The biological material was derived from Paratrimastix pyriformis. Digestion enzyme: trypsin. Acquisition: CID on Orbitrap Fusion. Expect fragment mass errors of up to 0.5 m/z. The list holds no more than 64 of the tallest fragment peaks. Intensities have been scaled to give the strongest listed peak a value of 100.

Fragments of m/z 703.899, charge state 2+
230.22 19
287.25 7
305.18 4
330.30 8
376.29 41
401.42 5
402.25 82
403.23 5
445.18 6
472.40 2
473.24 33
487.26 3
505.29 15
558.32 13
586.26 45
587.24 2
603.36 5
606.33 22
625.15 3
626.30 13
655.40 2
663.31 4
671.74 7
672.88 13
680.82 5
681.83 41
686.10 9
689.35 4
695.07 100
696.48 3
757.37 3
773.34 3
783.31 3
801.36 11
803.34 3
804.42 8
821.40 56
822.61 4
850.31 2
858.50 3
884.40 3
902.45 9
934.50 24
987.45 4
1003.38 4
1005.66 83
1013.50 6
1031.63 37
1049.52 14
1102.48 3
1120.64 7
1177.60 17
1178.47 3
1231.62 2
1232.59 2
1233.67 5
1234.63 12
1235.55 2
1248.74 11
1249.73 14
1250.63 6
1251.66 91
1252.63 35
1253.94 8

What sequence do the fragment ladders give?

For the precursor at m/z 703.899 in charge state 2+, the neutral mass is 1405.783 Da.

y series (read from the C-terminus; start 19.018, water plus a proton):
y1 376.29: +357.27 = K(+229.16)
y2 505.29: +129.00 = E
y3 606.33: +101.04 = T
y5 821.40: +215.07 = possibly N + T, or Q + S (order not shown)
y6 934.50: +113.10 = L/I
y7 1005.66: +71.16 = A
y8 1120.64: +114.98 = D
Remainder from the last y ion to MH+: 286.15 = G with the terminal +229.16

Beginning at a proton (1.007), read the b ions from the N-terminus:
b1 287.25: +286.24 = G with the terminal +229.16
b2 402.25: +115.00 = D
b3 473.24: +70.99 = A
b4 586.26: +113.02 = L/I
b6 801.36: +215.10 = possibly N + T, or Q + S (order not shown)
b7 902.45: +101.09 = T
b8 1031.63: +129.18 = E
Gap between the last b ion and the whole peptide (MH+, less water): 357.15 = K(+229.16)

That gives [TMT6plex]-GDAL<215.10>TEK[TMT6plex]; these steps do not settle the rest. Any L could be I.

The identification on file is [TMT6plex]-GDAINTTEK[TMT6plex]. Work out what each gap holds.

NT weighs 215.091, for the gap of 215.10.
Peptide mass: 1405.782 Da (calculated).

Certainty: confident, 99%
Identified fragments:
287.25 b1
376.29 y1
402.25 b2
403.23 b2 13C
445.18 a3
473.24 b3
487.26 y2-H2O
505.29 y2
558.32 a4
586.26 b4
587.24 b4 13C
606.33 y3
689.35 y4-H2O
695.07 prec-H2O++
783.31 b6-H2O
801.36 b6
803.34 y5-H2O
804.42 y5-NH3
821.40 y5
884.40 b7-H2O
902.45 b7
934.50 y6
987.45 y7-H2O
1005.66 y7
1013.50 b8-H2O
1031.63 b8
1102.48 y8-H2O
1120.64 y8